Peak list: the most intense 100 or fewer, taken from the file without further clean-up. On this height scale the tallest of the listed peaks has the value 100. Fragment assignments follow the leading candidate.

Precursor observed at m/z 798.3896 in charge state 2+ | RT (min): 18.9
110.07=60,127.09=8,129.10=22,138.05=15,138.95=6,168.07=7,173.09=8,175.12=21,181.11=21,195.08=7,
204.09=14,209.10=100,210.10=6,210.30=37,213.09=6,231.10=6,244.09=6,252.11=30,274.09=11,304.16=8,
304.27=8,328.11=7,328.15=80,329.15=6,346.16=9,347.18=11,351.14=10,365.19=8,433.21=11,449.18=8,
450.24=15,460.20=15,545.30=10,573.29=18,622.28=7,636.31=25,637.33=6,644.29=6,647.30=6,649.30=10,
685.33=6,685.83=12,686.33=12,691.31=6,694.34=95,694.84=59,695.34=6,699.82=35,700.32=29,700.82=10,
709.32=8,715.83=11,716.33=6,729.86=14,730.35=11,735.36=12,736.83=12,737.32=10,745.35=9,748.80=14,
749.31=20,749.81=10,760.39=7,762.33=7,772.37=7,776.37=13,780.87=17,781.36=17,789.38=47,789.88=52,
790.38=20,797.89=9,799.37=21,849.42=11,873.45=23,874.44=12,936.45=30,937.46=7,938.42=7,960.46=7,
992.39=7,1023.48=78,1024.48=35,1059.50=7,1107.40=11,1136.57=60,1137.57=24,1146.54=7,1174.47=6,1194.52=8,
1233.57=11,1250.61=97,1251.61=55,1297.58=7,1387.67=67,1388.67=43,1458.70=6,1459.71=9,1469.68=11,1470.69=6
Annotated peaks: y1 +R at 175.12, y3 +FQ at 450.24, y5 +GE at 636.31, y7 +NV at 849.42, y8 +S at 936.45, y9 +S at 1023.48, y10 +L at 1136.57, y11 +N at 1250.61, y12 +H at 1387.67, y12 2+ at 694.34, y13 +A at 1458.70, y13 2+ at 729.86, b2 +HA at 209.10, b3 +H at 346.16, b4 +N at 460.20, b5 +L at 573.29, b9 at 960.46, b12 2+ +GEF at 647.30, y11-NH3 at 1233.57, y12-H2O 2+ at 685.33, y12-NH3 2+ at 685.83, b3-H2O at 328.15, a2 at 181.11, a5 at 545.30, precursor-H2O 2+ at 789.38, precursor-NH3 2+ at 789.88, internal HN at 252.11, internal HNL at 365.19, internal VGEF at 433.21, immonium H at 110.07, b3-H2O isotope at 329.15, y12-NH3 2+ isotope at 686.33, y12 2+ isotope at 694.84, y12 2+ 2nd isotope at 695.34, precursor-NH3 2+ isotope at 790.38, y8 isotope at 937.46, y9 isotope at 1024.48, y10 isotope at 1137.57, y11 isotope at 1251.61, y12 isotope at 1388.67, y13 isotope at 1459.71
Top hit: HAHNLSSNVGEFQR
Reliability: 99%
Other candidates: nothing close
Modified residues: none | Formula: C67H102N24O22 | Monoisotopic mass: 1594.7601 Da | Precursor mass error: +2.9 ppm | Bonds covered: 11 of 13 | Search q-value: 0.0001 | Protein match: Uncharacterized protein (TGGT1_215220, S7W531) | Organism: Toxoplasma gondii | Observed mass: 1594.765 Da | Order taken from the database: N8-V9, G10-E11

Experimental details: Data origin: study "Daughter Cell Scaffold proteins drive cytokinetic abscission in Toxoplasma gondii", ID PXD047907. Sample origin: Toxoplasma gondii GT1. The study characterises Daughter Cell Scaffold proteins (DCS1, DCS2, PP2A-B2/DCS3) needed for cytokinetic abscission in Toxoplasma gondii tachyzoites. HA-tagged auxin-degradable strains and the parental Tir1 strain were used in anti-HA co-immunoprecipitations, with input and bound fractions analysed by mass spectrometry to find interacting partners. Conditions of this sample: material: tachyzoites. Enzyme used for proteolysis: trypsin. The experiment used Q Exactive as its mass spectrometer.